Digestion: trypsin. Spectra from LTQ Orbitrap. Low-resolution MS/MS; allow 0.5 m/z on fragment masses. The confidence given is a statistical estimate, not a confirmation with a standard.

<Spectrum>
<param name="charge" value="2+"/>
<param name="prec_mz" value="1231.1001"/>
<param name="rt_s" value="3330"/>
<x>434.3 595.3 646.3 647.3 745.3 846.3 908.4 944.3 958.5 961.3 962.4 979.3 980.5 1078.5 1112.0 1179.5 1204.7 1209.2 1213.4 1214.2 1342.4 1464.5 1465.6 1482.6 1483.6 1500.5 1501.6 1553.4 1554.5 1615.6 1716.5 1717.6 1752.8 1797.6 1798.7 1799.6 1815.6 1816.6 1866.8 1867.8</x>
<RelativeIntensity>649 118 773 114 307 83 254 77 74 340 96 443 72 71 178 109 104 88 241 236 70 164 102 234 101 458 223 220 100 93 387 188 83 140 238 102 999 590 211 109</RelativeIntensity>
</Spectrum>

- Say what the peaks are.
  434.3 = y(4) | 646.3 = y(6) | 745.3 = y(7) | 908.4 = y(8) | 979.3 = y(9) | 1078.5 = y(10) | 1179.5 = y(11) | 1342.4 = y(12) | 1500.5 = y(14) | 1615.6 = y(15) | 1752.8 = y(16) | 1866.8 = y(17) | 1112.0 = y(20) 2+ | 595.3 = b(5) | 846.3 = b(7) | 961.3 = b(8) | 1482.6 = b(13) | 1553.4 = b(14) | 1716.5 = b(15) | 1815.6 = b(16) | 944.3 = b(8)-NH3 | 1464.5 = b(13)-H2O | 1797.6 = b(16)-H2O | 1798.7 = b(16)-NH3 | 647.3 = y(6) isotope | 962.4 = b(8) isotope | 980.5 = y(9) isotope | 1483.6 = b(13) isotope | 1501.6 = y(14) isotope | 1554.5 = b(14) isotope | 1717.6 = b(15) isotope | 1799.6 = b(16)-NH3 isotope | 1816.6 = b(16) isotope | 1867.8 = y(17) isotope

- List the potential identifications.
  1) THIQDNHDGTYTVAYVPDVPGR[Label:13C(6)] 99%